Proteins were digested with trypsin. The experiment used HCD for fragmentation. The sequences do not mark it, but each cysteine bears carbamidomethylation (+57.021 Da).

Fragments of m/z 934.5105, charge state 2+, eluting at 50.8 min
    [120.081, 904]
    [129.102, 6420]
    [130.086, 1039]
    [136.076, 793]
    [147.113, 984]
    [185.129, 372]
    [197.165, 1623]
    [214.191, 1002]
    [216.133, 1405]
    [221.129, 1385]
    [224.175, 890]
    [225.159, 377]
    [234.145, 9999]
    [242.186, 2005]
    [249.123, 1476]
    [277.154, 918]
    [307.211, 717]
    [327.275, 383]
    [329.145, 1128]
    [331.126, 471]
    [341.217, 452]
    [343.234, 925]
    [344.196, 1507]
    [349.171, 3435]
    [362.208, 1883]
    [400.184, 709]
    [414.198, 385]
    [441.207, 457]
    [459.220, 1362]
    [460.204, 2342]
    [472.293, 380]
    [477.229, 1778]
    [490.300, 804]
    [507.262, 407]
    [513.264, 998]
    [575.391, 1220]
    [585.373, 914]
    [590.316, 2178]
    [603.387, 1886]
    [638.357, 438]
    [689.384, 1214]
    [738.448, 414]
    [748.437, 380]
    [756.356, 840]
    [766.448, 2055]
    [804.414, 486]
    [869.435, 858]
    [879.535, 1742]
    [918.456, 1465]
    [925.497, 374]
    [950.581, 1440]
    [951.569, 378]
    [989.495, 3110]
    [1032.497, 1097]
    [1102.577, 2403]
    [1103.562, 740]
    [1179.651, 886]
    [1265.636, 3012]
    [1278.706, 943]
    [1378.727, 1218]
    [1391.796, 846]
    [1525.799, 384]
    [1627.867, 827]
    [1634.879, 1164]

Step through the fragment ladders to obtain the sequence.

Since the precursor at m/z 934.5105 has charge 2+, its neutral mass is 1867.006 Da.

y-ion series, C-terminus onward, starting at 19.018 (water plus a proton):
y1 147.113: +128.095 = K
y2 234.145: +87.032 = S
y3 349.171: +115.026 = tentatively D
y4 477.229: +128.058 = Q
y5 590.316: +113.087 = L/I
y6 689.384: +99.068 = V
y7 804.414: +115.030 = D
y8 918.456: +114.042 = N
y9 989.495: +71.039 = A
y10 1102.577: +113.082 = L/I
y11 1265.636: +163.059 = Y
y12 1378.727: +113.091 = L/I
y13 1525.799: +147.072 = F
Step from the last y ion to MH+: 342.21 = a gap (residues unknown)

b ladder (N-terminus first), start = proton (1.007):
b2 242.186: +241.179 = possibly K + L/I
b3 343.234: +101.048 = T
b4 490.300: +147.066 = F
b5 603.387: +113.087 = L/I
b6 766.448: +163.061 = Y
b7 879.535: +113.087 = L/I
b8 950.581: +71.046 = A
b10 1179.651: +229.070 = possibly D + N
b11 1278.706: +99.055 = V
b12 1391.796: +113.090 = L/I
b14 1634.879: +243.083 = possibly D + Q, or E + N, or G + W
From the final b ion to the whole peptide (MH+ minus water): 215.12 = possibly K + S

Result: <241.179>TFLYLANDVLQ<115.026>SK, incomplete where a mass is shown. Read L as L or I.

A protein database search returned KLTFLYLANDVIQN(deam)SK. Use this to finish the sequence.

KL weighs 241.179, for the gap of 241.179.
N(deam) weighs 115.027, for the gap of 115.026.
The whole peptide comes to 1867.009 Da, against 1867.006 measured.

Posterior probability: 0.99
Explained peaks: 120.081 [immonium F], 129.102 [y1-H2O], 130.086 [y1-NH3], 136.076 [immonium Y], 147.113 [y1], 185.129 [LA internal], 214.191 [a2], 216.133 [y2-H2O], 221.129 [TF-CO internal], 224.175 [b2-H2O], 225.159 [b2-NH3], 234.145 [y2], 242.186 [b2], 249.123 [TF internal], 277.154 [LY internal], 329.145 [NDV internal], 331.126 [QN(deam)S internal], 341.217 [VIQ internal], 343.234 [b3], 344.196 [LTF-H2O internal], 349.171 [y3], 362.208 [LTF internal], 400.184 [ANDV internal], 414.198 [LAND internal], 459.220 [y4-H2O], 460.204 [y4-NH3], 472.293 [b4-H2O], 477.229 [y4], 490.300 [b4], 575.391 [a5], 585.373 [b5-H2O], 590.316 [y5], 603.387 [b5], 689.384 [y6], 748.437 [b6-H2O], 766.448 [b6], 804.414 [y7], 879.535 [b7], 918.456 [y8], 925.497 [precursor-H2O++], 950.581 [b8], 989.495 [y9], 1102.577 [y10], 1179.651 [b10], 1265.636 [y11], 1278.706 [b11], 1378.727 [y12], 1391.796 [b12], 1525.799 [y13], 1634.879 [b14]